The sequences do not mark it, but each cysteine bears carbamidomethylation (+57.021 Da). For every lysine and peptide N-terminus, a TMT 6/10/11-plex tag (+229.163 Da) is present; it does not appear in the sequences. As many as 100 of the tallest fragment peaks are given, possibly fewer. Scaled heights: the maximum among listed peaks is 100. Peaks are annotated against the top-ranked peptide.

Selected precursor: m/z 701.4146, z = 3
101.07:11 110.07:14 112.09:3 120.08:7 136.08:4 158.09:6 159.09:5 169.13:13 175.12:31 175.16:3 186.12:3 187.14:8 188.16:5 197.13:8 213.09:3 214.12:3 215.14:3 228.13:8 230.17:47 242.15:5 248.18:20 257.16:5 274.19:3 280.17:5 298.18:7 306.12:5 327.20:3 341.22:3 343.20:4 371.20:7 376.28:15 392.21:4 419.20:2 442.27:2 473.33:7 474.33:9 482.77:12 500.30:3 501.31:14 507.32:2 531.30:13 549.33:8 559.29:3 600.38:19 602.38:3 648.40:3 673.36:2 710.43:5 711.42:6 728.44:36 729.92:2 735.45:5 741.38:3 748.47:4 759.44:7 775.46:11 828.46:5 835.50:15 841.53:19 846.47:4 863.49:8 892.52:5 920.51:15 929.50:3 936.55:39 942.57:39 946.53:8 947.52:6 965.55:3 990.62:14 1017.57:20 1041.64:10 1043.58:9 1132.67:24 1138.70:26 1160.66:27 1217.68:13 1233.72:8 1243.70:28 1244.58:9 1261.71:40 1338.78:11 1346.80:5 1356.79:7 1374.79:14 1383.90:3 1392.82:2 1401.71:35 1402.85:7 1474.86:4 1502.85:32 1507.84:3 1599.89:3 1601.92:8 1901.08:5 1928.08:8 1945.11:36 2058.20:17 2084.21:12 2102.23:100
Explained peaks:
101.07 immonium Q
112.09 immonium R-NH3
136.08 immonium Y
158.09 y1-NH3
169.13 internal PV-CO
175.12 y1
186.12 internal NV-CO
187.14 internal TI-CO
197.13 internal PV
214.12 internal NV
215.14 internal TI
228.13 internal VQ
230.17 cleaved tag
242.15 internal IQ
257.16 y2-NH3
274.19 y2
280.17 internal TPV-H2O
298.18 internal TPV
327.20 internal VIN
341.22 internal IQV
343.20 internal TIQ
371.20 y3-NH3
442.27 internal VTIQ
482.77 b6++
501.31 y4
531.30 b7++
549.33 b2
600.38 y5
648.40 b3
711.42 y6-NH3
728.44 y6
759.44 b4-NH3
835.50 a5
841.53 y7
846.47 b5-NH3
863.49 b5
942.57 y8
946.53 b6-H2O
947.52 b6-NH3
1041.64 y9
1043.58 b7-H2O
1132.67 a8
1138.70 y10
1160.66 b8
1233.72 a9
1243.70 b9-H2O
1261.71 b9
1346.80 a10
1356.79 b10-H2O
1374.79 b10
1474.86 a11
1502.85 b11
1601.92 b12
2102.23 parent
Proposed peptide: YRVQSTPVTIQVINVR, 0.99
Chemical formula: C91[13C]4H161N26[15N]O26
Theoretical neutral mass: 2101.2211 Da
Precursor mass error: +0.4 ppm
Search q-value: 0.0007
Measured neutral mass: 2101.222 Da
Order taken from the database: Y1-R2, Q4-S5, I13-N14

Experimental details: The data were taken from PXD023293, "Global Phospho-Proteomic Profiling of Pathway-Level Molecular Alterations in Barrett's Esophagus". Sample from Homo sapiens. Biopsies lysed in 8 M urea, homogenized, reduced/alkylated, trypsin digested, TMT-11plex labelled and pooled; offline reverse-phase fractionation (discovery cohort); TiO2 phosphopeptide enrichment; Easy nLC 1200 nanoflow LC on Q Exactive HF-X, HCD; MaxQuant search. Sample details: material: esophageal biopsy; multiplexed: Barrett's esophagus, paired adjacent normal and non-Barrett's control biopsies. The sample was digested using trypsin. Acquisition instrument: Q Exactive HF-X. Note that fragments of known charge are reported as if singly charged.